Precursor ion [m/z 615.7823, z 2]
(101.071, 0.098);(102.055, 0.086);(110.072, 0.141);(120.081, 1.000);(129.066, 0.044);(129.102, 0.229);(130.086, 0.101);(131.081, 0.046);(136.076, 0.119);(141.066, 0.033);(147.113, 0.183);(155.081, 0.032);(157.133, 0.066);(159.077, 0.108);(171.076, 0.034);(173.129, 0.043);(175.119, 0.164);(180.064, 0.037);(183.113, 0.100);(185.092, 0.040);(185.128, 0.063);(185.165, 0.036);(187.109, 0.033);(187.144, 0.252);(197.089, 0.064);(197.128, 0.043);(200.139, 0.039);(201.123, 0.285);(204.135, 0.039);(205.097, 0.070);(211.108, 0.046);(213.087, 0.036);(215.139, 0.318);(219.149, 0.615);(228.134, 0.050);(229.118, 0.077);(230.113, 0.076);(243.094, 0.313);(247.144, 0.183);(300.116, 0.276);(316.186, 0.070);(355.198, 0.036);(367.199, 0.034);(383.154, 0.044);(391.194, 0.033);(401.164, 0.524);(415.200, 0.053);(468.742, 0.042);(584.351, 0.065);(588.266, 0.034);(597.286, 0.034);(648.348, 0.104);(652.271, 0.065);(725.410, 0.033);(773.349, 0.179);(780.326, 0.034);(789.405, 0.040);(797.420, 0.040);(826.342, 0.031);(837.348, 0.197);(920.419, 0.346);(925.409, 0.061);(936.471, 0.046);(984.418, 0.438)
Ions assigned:
101.071 → immonium Q
102.055 → immonium E
120.081 → immonium F
175.119 → y1
219.149 → a2
247.144 → b2
391.194 → y3
652.271 → y5
773.349 → y7-CH4SO
780.326 → y6
837.348 → y7
920.419 → y8-CH4SO
984.418 → y8
Putative peptide: FVFGQNM(+15.99)SER, 99%
Mods: oxidation on M7
Chemical formula: C53H79N15O17S
Theoretical neutral mass: 1229.5499 Da
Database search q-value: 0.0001
From protein: Ran-binding protein 3 (ranbp3b, Q6PCR4)
Position in protein: 270-279
Species: Danio rerio
Neutral mass: 1229.550 Da
Residues the ladder does not order: F1-V2, N6-M7, S8-E9

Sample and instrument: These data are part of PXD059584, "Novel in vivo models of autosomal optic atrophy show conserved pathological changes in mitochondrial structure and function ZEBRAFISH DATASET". The sample material stems from Danio rerio. The sample: material: larval heads. The sample was digested using trypsin. Mass spectrometer used: Q Exactive. Fragments with a clear isotope pattern were recalculated as singly charged ions.